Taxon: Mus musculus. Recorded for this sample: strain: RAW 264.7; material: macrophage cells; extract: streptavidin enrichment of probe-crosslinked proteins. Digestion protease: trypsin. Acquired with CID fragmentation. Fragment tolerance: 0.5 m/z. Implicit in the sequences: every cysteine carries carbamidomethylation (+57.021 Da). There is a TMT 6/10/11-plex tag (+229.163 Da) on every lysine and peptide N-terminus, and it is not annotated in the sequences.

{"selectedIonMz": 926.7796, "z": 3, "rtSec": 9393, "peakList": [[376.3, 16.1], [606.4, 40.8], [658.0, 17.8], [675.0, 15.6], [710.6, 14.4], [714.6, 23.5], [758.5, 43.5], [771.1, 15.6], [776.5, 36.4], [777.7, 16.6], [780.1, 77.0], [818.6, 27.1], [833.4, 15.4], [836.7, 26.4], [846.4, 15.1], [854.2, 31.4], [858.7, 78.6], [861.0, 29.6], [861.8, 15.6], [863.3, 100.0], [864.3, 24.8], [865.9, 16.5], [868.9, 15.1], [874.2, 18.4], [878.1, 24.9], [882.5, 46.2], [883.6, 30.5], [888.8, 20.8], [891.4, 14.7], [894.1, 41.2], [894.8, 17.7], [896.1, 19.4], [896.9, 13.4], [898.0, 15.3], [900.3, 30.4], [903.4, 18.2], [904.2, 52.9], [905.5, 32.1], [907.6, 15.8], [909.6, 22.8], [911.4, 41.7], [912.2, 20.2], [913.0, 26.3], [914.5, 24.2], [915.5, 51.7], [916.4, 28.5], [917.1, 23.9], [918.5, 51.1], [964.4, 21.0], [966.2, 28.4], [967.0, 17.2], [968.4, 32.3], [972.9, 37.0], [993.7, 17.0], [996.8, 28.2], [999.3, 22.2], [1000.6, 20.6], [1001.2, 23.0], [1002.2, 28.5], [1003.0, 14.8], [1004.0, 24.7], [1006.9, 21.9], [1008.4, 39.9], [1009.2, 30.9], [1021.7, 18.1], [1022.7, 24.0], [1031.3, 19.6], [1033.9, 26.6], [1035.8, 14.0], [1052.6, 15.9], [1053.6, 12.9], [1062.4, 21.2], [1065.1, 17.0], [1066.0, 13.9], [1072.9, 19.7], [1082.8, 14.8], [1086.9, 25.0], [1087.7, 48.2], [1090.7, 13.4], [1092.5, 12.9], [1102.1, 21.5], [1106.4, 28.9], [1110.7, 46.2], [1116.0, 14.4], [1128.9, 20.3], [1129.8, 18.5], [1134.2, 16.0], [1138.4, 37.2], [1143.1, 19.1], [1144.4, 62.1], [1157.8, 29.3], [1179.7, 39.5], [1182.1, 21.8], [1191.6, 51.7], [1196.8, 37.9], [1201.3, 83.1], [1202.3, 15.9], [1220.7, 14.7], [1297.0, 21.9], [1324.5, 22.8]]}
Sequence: SAPFWCNQGAACFFEGIDDK, 0.90
Mods: only the fixed ones
Formula: C119[13C]8H182N28[15N]2O36S2
Calculated mass: 2777.2984 Da
Mass error: +6.7 ppm
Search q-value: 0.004
Protein match: Bis(monoacylglycero)phosphate synthase CLN5 (Cln5, Q3UMW8)
Protein positions: 137-156
Taxon: Mus musculus
Residues whose order the peaks leave open: S1-W5, C6-N7, G9-A10, C12-F13, G16-I17
Identified fragments:
y1	376.3
y3	606.4
y5	776.5
y6	905.5
y7	1052.6
y12(2+)	780.1
b5	818.6
b7	1092.5
b8	1220.7
b10(2+)	675.0
b11(2+)	710.6
b15(2+)	1002.2
b18(2+)	1144.4
y5 M+1	777.7
y7 M+1	1053.6